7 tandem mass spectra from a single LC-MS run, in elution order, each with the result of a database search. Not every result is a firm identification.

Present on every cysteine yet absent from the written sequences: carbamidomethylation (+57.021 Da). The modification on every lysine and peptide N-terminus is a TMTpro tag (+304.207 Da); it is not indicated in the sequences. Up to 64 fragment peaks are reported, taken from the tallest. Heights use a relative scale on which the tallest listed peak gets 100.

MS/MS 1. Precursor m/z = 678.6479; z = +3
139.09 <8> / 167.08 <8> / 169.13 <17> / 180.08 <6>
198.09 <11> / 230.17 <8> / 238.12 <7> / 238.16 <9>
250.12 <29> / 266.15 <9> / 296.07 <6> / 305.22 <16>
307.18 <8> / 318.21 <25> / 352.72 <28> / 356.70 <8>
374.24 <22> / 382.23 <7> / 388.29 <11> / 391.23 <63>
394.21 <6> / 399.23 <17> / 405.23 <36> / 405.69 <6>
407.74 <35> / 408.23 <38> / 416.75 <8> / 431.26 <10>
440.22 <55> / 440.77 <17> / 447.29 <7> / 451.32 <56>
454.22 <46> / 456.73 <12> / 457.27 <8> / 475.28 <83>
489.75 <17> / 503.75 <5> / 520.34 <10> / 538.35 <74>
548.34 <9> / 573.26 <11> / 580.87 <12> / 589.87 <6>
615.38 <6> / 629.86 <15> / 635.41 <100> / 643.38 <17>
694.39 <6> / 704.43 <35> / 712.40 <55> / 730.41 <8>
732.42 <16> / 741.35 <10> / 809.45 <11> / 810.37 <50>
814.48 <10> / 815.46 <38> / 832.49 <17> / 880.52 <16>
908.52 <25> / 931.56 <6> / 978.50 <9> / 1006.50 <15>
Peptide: S(ph)TPAS(ph)PVQS(ph)PSK
Chance of being right: 80%
Not ruled out: ST(ph)PAS(ph)PVQS(ph)PSK (20%)
Species: Mus musculus | Neutral mass: 2032.922 Da
Explained peaks for the first candidate: 635.41 y3, 475.28 b2-98, 538.35 y2, 451.32 y1, 810.37 b5-98, 704.43 y4-98, 352.72 y4-98(2+), 318.21 y3(2+), 832.49 y5-98, 643.38 b4-98, 305.22 whole tag, 1006.50 b7-98, 456.73 y5-18(2+), 573.26 b2, 520.34 y2-18, 741.35 b4, 416.75 y5-98(2+), 296.07 int(QS(ph)), 931.56 y6-98

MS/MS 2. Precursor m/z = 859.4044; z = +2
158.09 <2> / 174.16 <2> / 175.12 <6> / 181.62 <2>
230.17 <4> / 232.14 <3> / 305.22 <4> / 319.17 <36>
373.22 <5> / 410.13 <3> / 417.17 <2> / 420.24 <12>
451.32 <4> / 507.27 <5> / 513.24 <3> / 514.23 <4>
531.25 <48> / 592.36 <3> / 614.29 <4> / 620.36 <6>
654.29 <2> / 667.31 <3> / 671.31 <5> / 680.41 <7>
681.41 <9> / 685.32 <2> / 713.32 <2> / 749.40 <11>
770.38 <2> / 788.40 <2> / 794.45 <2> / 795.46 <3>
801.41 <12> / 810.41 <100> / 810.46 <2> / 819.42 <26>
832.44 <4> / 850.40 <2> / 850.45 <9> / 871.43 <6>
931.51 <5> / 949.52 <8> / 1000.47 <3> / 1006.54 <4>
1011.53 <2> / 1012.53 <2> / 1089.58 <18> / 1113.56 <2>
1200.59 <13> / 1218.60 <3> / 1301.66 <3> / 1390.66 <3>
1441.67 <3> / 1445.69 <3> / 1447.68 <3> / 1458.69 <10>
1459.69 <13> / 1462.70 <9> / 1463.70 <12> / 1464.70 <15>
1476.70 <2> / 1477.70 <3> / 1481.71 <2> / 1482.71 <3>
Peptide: N(deam)S(ph)LETVGTPDSGR
Chance of being right: 85%
Species: Mus musculus | Neutral mass: 1716.794 Da | Order not shown by the fragments: S2-T8, P9-D10
Explained peaks: 810.41 prec-98(2+), 531.25 y5, 319.17 y3, 1089.58 b8-98, 1200.59 y12-98, 420.24 b1, 871.43 y9-18, 175.12 y1, 671.31 y7-18, 931.51 b6-98, 832.44 b5-98, 514.23 y5-17, 614.29 y6-18, 305.22 whole tag, 1301.66 b10-98, 232.14 y2, 1000.47 y10-18, 410.13 int(S(ph)LE), 513.24 y5-18, 850.40 prec-18(2+), 1113.56 y11-18, 417.17 y4-17, 770.38 y8-18, 158.09 y1-17

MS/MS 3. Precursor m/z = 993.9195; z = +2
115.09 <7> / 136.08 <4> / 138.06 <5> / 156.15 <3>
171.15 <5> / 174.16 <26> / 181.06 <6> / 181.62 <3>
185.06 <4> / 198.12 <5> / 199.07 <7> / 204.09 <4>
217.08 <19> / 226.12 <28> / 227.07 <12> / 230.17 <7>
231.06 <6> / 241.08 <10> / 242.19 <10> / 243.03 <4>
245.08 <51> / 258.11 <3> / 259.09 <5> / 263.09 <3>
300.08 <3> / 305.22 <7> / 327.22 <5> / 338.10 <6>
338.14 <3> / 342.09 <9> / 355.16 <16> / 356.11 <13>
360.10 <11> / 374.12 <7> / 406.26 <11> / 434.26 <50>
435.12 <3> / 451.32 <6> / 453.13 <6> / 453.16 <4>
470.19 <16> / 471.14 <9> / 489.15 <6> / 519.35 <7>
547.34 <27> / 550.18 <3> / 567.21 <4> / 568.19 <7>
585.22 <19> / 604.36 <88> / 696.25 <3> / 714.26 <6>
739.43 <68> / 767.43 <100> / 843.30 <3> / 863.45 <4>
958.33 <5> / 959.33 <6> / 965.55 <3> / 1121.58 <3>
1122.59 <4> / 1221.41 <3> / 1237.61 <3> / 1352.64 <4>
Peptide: ELGYPQEDDEEDED
Chance of being right: 75%
Neutral mass: 1985.824 Da
Explained peaks: 767.43 b4, 604.36 b3, 739.43 a4, 245.08 y2-18, 434.26 b1, 226.12 int(PQ), 547.34 b2, 585.22 int(PQEDD), 470.19 int(PQED), 355.16 int(PQE), 356.11 int(DEE-18), 406.26 a1, 360.10 y3-18, 241.08 int(EE-18), 305.22 whole tag, 374.12 int(DEE), 519.35 a2, 489.15 y4-18, 714.26 int(PQEDDE), 231.06 int(DD), 198.12 int(PQ-28), 259.09 int(EE), 136.08 Imm-Y, 258.11 int(QE), 1121.58 b7, 263.09 y2

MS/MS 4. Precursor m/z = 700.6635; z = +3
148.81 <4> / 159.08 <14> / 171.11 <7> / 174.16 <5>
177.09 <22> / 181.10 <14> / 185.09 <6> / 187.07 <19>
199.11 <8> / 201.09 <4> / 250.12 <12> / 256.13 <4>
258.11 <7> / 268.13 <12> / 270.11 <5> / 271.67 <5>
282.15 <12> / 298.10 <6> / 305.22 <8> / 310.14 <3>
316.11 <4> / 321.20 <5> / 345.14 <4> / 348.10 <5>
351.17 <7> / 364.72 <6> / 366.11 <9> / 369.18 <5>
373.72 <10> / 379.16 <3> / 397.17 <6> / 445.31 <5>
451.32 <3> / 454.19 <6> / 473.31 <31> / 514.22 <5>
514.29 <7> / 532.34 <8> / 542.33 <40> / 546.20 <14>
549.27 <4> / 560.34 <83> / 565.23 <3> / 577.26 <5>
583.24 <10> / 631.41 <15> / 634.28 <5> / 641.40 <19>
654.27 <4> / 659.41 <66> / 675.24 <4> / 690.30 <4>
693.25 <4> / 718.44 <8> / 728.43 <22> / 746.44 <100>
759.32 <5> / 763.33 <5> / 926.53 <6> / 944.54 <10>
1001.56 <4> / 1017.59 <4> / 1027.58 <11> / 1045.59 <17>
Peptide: PASVSPTTPTS(ph)PTEGEAS
Chance of being right: 80%
Not ruled out: PASVSPTTPT(ph)SPTEGEAS (10%); PASVSPTT(ph)PTSPTEGEAS (5%)
Species: Mus musculus | Neutral mass: 2098.969 Da
Explained peaks for the first candidate: 746.44 b5, 560.34 b3, 659.41 b4, 542.33 b3-18, 473.31 b2, 177.09 y2, 728.43 b5-18, 187.07 int(EG), 641.40 b4-18, 1045.59 b8, 631.41 a4, 159.08 y2-18, 181.10 int(PT-18), 1027.58 b8-18, 944.54 b7, 366.11 int(PTS(ph)), 305.22 whole tag, 532.34 a3, 199.11 int(PT), 718.44 a5, 171.11 int(PT-28), 258.11 int(GEA), 298.10 int(EGE-18), 185.09 int(SP), 926.53 b7-18, 348.10 int(PTS(ph)-18), 445.31 a2, 759.32 y8-98, 514.22 y15(3+), 201.09 int(EA), 345.14 y4-18, 690.30 y7, 693.25 int(PTS(ph)PTE), 1017.59 a8, 316.11 int(EGE)

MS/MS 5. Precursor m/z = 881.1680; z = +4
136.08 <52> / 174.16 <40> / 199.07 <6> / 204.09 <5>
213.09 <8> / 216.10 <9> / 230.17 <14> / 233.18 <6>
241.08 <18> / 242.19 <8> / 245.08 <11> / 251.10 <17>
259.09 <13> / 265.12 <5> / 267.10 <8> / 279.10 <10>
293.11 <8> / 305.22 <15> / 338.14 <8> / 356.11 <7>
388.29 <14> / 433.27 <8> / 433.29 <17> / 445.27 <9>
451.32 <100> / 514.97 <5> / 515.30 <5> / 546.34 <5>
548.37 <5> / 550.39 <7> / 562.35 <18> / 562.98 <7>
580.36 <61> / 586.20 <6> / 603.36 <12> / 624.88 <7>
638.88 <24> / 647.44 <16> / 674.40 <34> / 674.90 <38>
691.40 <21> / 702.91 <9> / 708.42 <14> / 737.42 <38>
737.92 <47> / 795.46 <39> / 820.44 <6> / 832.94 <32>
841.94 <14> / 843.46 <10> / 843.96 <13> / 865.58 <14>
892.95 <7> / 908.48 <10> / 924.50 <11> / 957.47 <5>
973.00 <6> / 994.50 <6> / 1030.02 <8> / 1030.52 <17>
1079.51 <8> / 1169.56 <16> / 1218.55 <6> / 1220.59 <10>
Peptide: QKPENAAGS(ph)PDEEDYDYESQEK
Chance of being right: 99%
Species: Mus musculus | Neutral mass: 3520.643 Da | Order not shown by the fragments: P3-E4, S9-Y17
Explained peaks: 451.32 y1, 580.36 y2, 136.08 Imm-Y, 737.92 b9-98(2+) 13C, 795.46 y4, 674.90 b7(2+) 13C, 737.42 b9-98(2+), 674.40 b7(2+), 638.88 b6(2+), 691.40 y3-17, 562.35 y2-18, 241.08 int(EE-18), 251.10 int(DY-28), 1030.52 b14-98(2+) 13C, 433.29 b2(2+), 305.22 whole tag, 865.58 b2, 708.42 y3, 843.96 b11-98(2+) 13C, 259.09 int(EE), 603.36 b5(2+), 924.50 y5, 245.08 int(DE), 843.46 b11-98(2+), 279.10 int(DY), 216.10 int(SQ), 702.91 b8(2+), 293.11 int(YE), 213.09 int(PD), 1030.02 b14-98(2+), 433.27 b1, 586.20 int(PDEED), 546.34 b4(2+), 265.12 int(YE-28)

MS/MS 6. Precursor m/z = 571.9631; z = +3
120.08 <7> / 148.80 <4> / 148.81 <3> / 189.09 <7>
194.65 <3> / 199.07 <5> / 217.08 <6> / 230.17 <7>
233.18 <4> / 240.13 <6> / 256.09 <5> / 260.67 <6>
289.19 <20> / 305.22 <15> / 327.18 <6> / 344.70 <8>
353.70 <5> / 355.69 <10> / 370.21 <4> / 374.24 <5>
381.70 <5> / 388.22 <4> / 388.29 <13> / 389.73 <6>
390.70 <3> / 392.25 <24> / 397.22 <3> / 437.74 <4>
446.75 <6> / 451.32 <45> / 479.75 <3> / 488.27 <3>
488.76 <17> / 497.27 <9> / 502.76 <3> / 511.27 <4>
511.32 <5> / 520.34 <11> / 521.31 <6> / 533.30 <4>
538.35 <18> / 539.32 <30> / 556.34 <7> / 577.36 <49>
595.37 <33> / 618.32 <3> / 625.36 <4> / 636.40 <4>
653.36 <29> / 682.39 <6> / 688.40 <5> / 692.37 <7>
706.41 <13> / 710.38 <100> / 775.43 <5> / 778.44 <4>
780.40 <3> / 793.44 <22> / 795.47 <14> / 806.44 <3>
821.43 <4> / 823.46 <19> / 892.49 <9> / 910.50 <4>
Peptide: SFNGLSEGS(ph)K
Chance of being right: 65%
Not ruled out: SFNGLS(ph)EGSK (35%)
Species: Mus musculus | Neutral mass: 1712.867 Da
Explained peaks for the first candidate: 710.38 b4, 577.36 y3-98, 451.32 y1, 539.32 b2, 653.36 b3, 392.25 b1, 793.44 y5-98, 289.19 y3-98(2+), 823.46 b5, 305.22 whole tag, 795.47 a5, 706.41 y4-98, 520.34 y2-98, 892.49 b6-18, 120.08 Imm-F, 189.09 int(SE-28), 692.37 b4-18, 217.08 int(SE), 260.67 y2-98(2+), 682.39 a4, 521.31 b2-18, 511.32 a2, 353.70 y4-98(2+), 199.07 int(SE-18), 625.36 a3, 910.50 b6, 806.44 b5-17, 397.22 y5-98(2+), 618.32 y2, 502.76 y6(2+)

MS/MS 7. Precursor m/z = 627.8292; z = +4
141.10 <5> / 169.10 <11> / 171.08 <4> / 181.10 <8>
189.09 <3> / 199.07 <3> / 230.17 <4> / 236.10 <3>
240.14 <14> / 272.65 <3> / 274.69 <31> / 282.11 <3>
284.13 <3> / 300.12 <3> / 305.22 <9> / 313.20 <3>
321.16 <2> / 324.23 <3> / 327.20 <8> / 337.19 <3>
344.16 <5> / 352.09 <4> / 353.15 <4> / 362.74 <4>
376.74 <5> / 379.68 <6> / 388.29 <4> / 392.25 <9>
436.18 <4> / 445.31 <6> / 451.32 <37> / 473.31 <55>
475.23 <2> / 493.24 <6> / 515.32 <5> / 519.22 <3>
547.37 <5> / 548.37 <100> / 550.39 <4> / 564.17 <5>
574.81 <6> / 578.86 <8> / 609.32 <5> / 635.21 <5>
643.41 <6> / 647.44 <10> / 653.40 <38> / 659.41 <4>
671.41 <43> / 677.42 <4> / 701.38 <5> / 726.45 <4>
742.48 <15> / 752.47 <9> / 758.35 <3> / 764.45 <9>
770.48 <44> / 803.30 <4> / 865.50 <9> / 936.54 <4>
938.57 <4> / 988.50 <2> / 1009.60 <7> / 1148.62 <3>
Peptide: PAPTVPAAPSS(ph)PDATSEPK
Chance of being right: 90%
Not ruled out: PAPTVPAAPS(ph)SPDATSEPK (5%)
Species: Mus musculus | Neutral mass: 2507.288 Da | Order not shown by the fragments: P1-A2, P3-T4, P6-A7, P9-S11, P12-D13
Explained peaks for the first candidate: 548.37 y2, 473.31 b2, 770.48 b5, 671.41 b4, 653.40 b4-18, 451.32 y1, 274.69 y2(2+), 742.48 a5, 240.14 int(PAA), 169.10 int(AP), 764.45 y4, 752.47 b5-18, 865.50 y5, 305.22 whole tag, 1009.60 b8, 445.31 a2, 643.41 a4, 574.81 y8(2+), 564.17 int(PSS(ph)PD), 609.32 y9-98(2+), 141.10 int(AP-28), 635.21 int(PSS(ph)PDA), 659.41 y3-18, 936.54 y6, 677.42 y3, 352.09 int(PSS(ph)), 938.57 b7, 171.08 int(TS-18), 337.19 int(PAAP), 1148.62 y8, 284.13 int(PDA), 189.09 int(TS)

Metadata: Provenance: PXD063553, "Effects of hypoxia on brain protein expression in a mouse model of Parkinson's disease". Taxonomy: Mus musculus. Substantia nigra lysed in urea/SDS EPPS buffer, reduced, alkylated, SP3 cleanup, Lys-C/trypsin digestion, TMTpro labelling and pooling; Fe-NTA phosphopeptide enrichment, flow-through for total proteome with basic reversed-phase fractionation; Orbitrap Fusion Lumos/Eclipse LC-MS/MS. Conditions of this sample: strain: C57BL/6J; material: substantia nigra; extract: phosphopeptide enrichment (Fe-NTA); method: TMTpro multiplex, Orbitrap LC-MS/MS; mixed conditions: alpha-synuclein monomer or preformed fibril injection, normoxia (21% oxygen) or hypoxia (11% oxygen). Enzyme used for proteolysis: trypsin. Fragmentation used: HCD.